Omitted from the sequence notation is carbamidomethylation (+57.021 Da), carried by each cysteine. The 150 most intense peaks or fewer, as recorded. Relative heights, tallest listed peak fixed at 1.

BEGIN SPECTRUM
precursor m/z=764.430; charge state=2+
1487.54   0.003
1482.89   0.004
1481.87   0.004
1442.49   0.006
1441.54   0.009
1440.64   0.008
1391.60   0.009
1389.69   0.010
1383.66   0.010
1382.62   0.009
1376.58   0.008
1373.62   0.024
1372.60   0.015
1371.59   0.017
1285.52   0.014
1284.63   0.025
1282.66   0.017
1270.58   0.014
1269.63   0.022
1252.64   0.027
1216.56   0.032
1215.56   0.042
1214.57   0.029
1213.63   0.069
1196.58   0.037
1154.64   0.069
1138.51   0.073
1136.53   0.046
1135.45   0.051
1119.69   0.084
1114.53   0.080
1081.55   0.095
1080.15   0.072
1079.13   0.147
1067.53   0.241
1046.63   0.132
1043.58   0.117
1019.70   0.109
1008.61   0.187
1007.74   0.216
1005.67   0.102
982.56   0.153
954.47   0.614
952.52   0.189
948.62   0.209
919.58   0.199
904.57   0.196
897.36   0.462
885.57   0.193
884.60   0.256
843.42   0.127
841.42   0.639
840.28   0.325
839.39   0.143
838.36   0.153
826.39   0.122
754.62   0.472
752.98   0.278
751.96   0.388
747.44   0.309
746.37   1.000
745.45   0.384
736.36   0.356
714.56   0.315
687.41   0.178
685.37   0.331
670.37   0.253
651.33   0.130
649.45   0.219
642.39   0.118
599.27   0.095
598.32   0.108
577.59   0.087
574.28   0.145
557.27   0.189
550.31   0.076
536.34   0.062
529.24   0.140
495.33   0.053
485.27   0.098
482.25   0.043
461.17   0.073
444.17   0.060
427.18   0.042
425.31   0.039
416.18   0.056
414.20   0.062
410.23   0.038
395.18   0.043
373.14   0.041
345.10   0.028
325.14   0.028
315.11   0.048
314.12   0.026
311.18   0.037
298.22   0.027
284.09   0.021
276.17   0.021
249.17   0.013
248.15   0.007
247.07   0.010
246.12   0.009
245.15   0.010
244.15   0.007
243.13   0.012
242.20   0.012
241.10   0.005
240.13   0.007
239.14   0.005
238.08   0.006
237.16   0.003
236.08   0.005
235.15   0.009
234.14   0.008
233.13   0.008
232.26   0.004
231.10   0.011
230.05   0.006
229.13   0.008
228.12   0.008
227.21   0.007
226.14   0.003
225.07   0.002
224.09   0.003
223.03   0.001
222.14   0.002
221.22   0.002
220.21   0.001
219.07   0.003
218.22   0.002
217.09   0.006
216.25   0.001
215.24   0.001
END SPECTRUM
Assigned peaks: 276.17 is b3; 298.22 is y2-NH3; 315.11 is y2; 373.14 is b4-NH3; 414.20 is y3; 444.17 is b5-NH3; 461.17 is b5; 485.27 is y4; 557.27 is b6-NH3; 574.28 is b6; 598.32 is y5; 670.37 is b7-NH3; 685.37 is y6; 687.41 is b7; 826.39 is b9-NH3; 841.42 is y8; 843.42 is b9; 954.47 is y9; 1043.58 is b11; 1067.53 is y10; 1114.53 is b12; 1138.51 is y11; 1196.58 is b13-NH3; 1213.63 is b13; 1214.57 is b13 iso1; 1252.64 is y12; 1373.62 is b14
Best candidate: FGANAILGVSLAVCK(+8.01)
Estimated probability: 90%
Elemental formula: C62[13C]6H114N16[15N]2O19S; Calculated mass: 1526.8370 Da; Matched intensity: 30%; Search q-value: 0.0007; Neutral mass: 1526.845 Da; Stretches of unproven order: F1-A3, G8-V9

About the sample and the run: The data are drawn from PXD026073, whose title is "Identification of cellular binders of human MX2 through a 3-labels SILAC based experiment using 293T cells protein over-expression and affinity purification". The sample derives from Homo sapiens. The sample: strain: 293T; material: cell lysate; extract: streptavidin affinity purification. Enzyme used for proteolysis: trypsin. The peptides were measured on LTQ Orbitrap Velos. Low-resolution MS/MS; allow 0.5 m/z on fragment masses.